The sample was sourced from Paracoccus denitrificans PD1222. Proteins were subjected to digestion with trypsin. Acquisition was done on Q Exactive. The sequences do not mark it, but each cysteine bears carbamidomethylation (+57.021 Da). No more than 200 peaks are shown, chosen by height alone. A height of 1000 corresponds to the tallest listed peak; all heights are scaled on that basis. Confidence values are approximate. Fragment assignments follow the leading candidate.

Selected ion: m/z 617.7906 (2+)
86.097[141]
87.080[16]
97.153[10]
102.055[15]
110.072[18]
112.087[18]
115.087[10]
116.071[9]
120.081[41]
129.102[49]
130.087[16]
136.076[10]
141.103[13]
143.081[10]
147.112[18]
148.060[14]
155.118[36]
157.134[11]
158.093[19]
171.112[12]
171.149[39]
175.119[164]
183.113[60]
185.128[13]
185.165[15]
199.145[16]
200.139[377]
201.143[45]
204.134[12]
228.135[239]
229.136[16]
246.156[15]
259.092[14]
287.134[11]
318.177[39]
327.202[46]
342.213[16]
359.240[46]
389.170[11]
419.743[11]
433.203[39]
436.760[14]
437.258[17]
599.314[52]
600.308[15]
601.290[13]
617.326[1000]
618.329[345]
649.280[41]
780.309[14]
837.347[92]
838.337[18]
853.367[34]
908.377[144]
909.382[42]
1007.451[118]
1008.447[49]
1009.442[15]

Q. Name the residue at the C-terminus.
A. K (lysine).

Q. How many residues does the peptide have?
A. 13 residues.

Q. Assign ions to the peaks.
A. 147.112 is y1 +K | 204.134 is y2 +G | 318.177 is y4 +GG | 433.203 is y5 +D | 649.280 is y7 +TD | 780.309 is y8 +M | 837.347 is y9 +G | 908.377 is y10 +A | 1007.451 is y11 +V | 228.135 is b2 +NI | 327.202 is b3 +V | 129.102 is y1-H2O | 130.087 is y1-NH3 | 437.258 is b5-H2O | 200.139 is a2 | 171.112 is int(VA) | 86.097 is L/I immonium | 201.143 is a2 13C | 229.136 is b2 13C | 909.382 is y10 13C | 1008.447 is y11 13C | 1009.442 is y11 13C2

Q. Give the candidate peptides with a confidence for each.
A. NIVAGMTDDGGGK
Probability correct: 0.99

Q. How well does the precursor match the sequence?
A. Calculated m/z 617.7903 implies an error of +0.6 ppm.

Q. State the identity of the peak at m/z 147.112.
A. The signal at m/z 147.112 is annotated y1: the last residue (K), charge 1+.